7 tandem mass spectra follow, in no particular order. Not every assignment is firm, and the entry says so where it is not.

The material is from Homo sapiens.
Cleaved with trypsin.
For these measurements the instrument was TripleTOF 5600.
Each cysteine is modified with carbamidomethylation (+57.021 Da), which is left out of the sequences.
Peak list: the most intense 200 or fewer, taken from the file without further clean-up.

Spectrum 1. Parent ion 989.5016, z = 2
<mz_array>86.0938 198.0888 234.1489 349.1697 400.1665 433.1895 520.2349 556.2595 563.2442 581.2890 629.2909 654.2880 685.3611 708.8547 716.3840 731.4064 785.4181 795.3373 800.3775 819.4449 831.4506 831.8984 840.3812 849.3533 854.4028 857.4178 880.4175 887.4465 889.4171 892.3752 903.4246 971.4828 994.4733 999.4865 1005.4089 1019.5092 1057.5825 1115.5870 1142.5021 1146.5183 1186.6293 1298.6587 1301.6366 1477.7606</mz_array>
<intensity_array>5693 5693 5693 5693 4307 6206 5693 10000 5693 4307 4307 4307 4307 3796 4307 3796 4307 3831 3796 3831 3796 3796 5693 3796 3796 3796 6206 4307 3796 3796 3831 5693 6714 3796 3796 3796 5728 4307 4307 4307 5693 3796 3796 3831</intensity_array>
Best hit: unidentified

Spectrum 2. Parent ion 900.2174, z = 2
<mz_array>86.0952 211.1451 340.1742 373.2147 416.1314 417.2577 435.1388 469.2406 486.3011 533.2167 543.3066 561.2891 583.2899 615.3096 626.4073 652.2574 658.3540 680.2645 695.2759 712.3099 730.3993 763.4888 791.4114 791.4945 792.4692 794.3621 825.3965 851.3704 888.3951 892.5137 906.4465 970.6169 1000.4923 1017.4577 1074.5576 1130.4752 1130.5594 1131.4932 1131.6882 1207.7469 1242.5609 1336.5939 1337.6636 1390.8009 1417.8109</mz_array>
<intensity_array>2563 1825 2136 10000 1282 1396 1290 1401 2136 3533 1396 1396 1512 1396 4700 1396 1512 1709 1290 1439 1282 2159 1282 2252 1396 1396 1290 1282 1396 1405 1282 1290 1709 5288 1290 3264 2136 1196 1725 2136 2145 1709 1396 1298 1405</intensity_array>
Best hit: not identified

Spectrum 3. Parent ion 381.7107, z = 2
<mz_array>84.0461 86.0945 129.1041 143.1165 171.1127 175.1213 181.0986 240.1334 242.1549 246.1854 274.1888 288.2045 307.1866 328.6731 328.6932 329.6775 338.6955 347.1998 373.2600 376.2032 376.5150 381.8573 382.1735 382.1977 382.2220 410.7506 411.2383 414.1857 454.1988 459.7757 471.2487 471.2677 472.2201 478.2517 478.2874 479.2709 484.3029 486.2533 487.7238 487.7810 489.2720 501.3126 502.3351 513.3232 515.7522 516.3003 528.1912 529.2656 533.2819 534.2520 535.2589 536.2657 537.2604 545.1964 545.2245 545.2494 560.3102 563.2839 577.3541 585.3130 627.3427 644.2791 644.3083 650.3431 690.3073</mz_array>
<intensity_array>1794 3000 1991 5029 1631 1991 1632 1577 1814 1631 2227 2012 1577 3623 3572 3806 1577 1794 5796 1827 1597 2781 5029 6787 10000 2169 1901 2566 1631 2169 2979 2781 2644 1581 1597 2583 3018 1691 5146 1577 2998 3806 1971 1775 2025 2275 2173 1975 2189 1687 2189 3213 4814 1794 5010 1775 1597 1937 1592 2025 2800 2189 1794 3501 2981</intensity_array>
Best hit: unidentified

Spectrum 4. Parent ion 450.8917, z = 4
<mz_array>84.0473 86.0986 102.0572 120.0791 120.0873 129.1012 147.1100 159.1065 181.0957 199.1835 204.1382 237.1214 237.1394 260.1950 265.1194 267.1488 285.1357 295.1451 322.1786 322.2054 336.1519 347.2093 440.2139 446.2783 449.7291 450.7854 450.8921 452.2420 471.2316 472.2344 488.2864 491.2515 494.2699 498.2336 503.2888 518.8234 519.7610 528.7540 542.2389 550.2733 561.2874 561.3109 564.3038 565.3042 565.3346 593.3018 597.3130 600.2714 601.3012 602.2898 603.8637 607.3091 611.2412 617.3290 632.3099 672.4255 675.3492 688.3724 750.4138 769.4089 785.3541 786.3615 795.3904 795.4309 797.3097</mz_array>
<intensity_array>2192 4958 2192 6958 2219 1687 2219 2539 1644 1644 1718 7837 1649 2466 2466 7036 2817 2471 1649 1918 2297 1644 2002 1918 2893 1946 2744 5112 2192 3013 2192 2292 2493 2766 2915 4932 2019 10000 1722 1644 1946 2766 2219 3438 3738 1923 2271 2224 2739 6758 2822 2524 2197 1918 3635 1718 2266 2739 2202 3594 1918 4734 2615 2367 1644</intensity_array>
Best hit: none found

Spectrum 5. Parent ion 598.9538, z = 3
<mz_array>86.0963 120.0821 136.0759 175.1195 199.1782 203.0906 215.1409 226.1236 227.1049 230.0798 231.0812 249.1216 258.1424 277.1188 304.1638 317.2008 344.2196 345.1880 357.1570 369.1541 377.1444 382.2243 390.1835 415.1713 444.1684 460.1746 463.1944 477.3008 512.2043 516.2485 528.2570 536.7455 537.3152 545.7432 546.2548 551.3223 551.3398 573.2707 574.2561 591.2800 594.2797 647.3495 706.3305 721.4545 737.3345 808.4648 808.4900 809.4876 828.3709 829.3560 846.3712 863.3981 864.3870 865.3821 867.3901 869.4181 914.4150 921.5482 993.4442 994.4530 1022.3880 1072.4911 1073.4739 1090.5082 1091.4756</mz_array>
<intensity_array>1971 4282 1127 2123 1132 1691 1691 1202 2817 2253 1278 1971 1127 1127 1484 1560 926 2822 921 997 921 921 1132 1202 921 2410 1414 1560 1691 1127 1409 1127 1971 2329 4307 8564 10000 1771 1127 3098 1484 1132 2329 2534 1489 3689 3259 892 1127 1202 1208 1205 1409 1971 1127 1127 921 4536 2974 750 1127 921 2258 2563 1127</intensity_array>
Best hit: unidentified

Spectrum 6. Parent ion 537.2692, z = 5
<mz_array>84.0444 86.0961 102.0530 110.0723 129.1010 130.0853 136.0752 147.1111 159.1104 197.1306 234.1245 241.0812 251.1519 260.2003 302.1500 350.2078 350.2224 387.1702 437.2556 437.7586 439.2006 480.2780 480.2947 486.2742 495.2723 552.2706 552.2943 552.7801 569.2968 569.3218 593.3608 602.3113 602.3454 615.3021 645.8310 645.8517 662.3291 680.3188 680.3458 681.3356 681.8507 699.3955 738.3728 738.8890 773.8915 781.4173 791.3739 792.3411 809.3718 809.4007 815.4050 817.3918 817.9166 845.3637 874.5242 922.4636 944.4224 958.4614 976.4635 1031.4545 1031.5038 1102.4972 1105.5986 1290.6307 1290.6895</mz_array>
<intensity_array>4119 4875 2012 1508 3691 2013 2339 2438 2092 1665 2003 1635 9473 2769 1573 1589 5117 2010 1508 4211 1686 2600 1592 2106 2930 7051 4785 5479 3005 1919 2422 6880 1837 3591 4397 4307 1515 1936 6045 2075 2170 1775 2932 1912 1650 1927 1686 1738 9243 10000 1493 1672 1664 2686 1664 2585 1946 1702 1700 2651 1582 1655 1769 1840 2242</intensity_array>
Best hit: unknown

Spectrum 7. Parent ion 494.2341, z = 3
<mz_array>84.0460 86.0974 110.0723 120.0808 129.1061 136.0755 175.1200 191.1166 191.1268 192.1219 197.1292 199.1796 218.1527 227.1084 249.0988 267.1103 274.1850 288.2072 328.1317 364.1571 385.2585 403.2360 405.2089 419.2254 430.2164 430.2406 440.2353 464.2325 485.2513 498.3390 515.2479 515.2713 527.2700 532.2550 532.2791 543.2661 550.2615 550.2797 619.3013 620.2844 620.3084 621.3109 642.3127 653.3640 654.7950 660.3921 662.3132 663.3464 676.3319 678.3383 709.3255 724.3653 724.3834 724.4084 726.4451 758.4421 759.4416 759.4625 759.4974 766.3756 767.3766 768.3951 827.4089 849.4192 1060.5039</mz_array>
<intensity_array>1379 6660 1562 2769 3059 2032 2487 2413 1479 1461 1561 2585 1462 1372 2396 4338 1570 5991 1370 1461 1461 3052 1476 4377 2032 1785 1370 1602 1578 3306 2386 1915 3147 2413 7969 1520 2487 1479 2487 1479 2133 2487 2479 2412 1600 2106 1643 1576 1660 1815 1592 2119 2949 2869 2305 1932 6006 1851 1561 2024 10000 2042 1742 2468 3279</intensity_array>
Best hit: none found